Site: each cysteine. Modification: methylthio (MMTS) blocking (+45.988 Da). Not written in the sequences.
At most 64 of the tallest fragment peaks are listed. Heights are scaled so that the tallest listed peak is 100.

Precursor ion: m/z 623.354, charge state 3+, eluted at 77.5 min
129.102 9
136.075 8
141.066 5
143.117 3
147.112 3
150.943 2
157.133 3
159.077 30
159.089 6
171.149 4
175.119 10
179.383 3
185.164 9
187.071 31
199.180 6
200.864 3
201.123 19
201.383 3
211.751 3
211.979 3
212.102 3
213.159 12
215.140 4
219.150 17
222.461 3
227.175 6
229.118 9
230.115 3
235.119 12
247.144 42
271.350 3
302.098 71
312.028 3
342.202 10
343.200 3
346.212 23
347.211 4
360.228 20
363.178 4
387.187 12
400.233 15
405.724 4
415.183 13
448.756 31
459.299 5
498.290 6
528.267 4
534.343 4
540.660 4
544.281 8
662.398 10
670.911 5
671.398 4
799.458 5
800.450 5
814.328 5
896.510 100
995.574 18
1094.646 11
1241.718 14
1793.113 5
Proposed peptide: DADILVFVVPHQFIVR
Confidence: confident
Molecular formula: C89H138N22O22 | Monoisotopic mass: 1867.0356 Da | Share of listed intensity explained: 82% | Bonds covered: 12 of 15 | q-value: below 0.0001 | Species: Diaphorina citri | Neutral mass: 1867.040 Da | Residues the ladder does not order: D1-A2, F13-V15
Marked peaks: a2 159.08, y1 175.12, internal-LV-CO 185.16, b2 187.07, internal-IL-CO 199.18, internal-DI-CO 201.12, internal-LV 213.16, internal-VF-CO 219.15, internal-IL 227.18, internal-DI 229.12, internal-PH 235.12, internal-VF 247.14, b3 302.10, internal-DIL 342.20, internal-VFV 346.21, internal-LVF 360.23, internal-PHQ 363.18, a4 387.19, y6^2+ 400.23, b4 415.18, y7^2+ 448.76, internal-LVFV 459.30, y8^2+ 498.29, b5 528.27, y4 534.34, y5 662.40, y6 799.46, y7 896.51, y8 995.57, y9 1094.65, y10 1241.72

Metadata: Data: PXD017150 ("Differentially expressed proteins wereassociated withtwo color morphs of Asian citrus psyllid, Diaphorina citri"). The material is from Diaphorina citri. The sample was digested using trypsin. Analysis was carried out on Q Exactive.